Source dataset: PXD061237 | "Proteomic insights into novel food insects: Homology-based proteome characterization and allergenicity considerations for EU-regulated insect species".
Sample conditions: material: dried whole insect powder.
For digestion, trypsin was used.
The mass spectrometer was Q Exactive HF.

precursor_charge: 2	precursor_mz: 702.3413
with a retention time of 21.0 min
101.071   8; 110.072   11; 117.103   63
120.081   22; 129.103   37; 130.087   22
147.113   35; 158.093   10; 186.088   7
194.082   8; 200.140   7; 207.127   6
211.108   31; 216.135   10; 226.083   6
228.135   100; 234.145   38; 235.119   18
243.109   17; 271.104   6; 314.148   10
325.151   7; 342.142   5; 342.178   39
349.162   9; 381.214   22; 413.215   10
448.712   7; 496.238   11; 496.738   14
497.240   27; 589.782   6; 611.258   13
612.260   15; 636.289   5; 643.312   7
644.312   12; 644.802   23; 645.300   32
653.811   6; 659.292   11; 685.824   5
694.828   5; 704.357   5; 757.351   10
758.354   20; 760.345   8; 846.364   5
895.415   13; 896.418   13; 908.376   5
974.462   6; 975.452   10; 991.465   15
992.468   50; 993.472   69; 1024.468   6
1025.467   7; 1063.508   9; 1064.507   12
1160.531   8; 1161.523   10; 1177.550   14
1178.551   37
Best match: VQNAPHNFDFSK (very strong, 99%)
Molecular formula: C63H90N18O19
Explained intensity: 43%
Bond coverage: 9 of 11
Protein: Vitellogenin A (VgA, A0A1L5LBJ0)
Residues: 1316-1327
Precursor neutral mass: 1402.668 Da
Labelled peaks:
101.071   8 <Q immonium>; 110.072   11 <H immonium>; 117.103   63 <unassigned>
120.081   22 <F immonium>; 129.103   37 <y1-18>; 130.087   22 <y1-17>
147.113   35 <y1>; 158.093   10 <unassigned>; 186.088   7 <unassigned>
194.082   8 <unassigned>; 200.140   7 <a2>; 207.127   6 <unassigned>
211.108   31 <b2-17>; 216.135   10 <y2-18>; 226.083   6 <unassigned>
228.135   100 <b2>; 234.145   38 <y2>; 235.119   18 <unassigned>
243.109   17 <unassigned>; 271.104   6 <unassigned>; 314.148   10 <internal QNA>
325.151   7 <b3-17>; 342.142   5 <unassigned>; 342.178   39 <b3>
349.162   9 <internal PHN>; 381.214   22 <y3>; 413.215   10 <b4>
448.712   7 <unassigned>; 496.238   11 <y4>; 496.738   14 <unassigned>
497.240   27 <unassigned>; 589.782   6 <unassigned>; 611.258   13 <internal PHNFD>
612.260   15 <unassigned>; 636.289   5 <unassigned>; 643.312   7 <y5>
644.312   12 <unassigned>; 644.802   23 <unassigned>; 645.300   32 <unassigned>
653.811   6 <unassigned>; 659.292   11 <unassigned>; 685.824   5 <unassigned>
694.828   5 <unassigned>; 704.357   5 <unassigned>; 757.351   10 <y6>
758.354   20 <unassigned>; 760.345   8 <unassigned>; 846.364   5 <unassigned>
895.415   13 <unassigned>; 896.418   13 <unassigned>; 908.376   5 <unassigned>
974.462   6 <unassigned>; 975.452   10 <unassigned>; 991.465   15 <y8>
992.468   50 <unassigned>; 993.472   69 <unassigned>; 1024.468   6 <unassigned>
1025.467   7 <unassigned>; 1063.508   9 <unassigned>; 1064.507   12 <unassigned>
1160.531   8 <unassigned>; 1161.523   10 <unassigned>; 1177.550   14 <unassigned>
1178.551   37 <unassigned>